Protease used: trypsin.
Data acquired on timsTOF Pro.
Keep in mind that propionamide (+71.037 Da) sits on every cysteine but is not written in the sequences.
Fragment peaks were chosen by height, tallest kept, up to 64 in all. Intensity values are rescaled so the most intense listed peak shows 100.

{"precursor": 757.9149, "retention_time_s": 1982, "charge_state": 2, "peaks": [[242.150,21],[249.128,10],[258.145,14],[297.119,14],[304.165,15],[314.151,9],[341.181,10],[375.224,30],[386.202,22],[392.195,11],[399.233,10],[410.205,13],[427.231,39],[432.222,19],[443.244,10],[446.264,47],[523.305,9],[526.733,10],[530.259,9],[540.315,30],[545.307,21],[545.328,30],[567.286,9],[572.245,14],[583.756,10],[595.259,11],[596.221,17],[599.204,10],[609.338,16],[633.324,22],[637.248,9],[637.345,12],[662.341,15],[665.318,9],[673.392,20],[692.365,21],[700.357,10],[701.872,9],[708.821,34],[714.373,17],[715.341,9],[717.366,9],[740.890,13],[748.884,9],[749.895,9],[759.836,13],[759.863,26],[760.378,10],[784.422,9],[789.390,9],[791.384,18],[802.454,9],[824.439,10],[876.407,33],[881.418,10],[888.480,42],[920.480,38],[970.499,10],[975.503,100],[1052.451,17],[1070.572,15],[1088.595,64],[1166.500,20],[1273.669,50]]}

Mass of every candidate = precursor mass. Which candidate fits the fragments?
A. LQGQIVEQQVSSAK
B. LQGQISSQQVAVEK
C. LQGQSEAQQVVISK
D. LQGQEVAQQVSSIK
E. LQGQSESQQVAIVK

LQGQISSQQVAVEK, candidate B.

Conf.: 99%
Peak annotations:
mz,ion
242.150,b2
258.145,y2-H2O
375.224,y3
386.202,int GQIS
399.233,a4
410.205,b4-NH3
427.231,b4
446.264,y4
540.315,b5
545.328,y5
609.338,b6-H2O
637.345,y12++
673.392,y6
692.365,y13-H2O++
714.373,b7
784.422,y7-NH3
824.439,b8-H2O
888.480,y8
970.499,b9
975.503,y9
1070.572,y10-H2O
1088.595,y10
1273.669,y12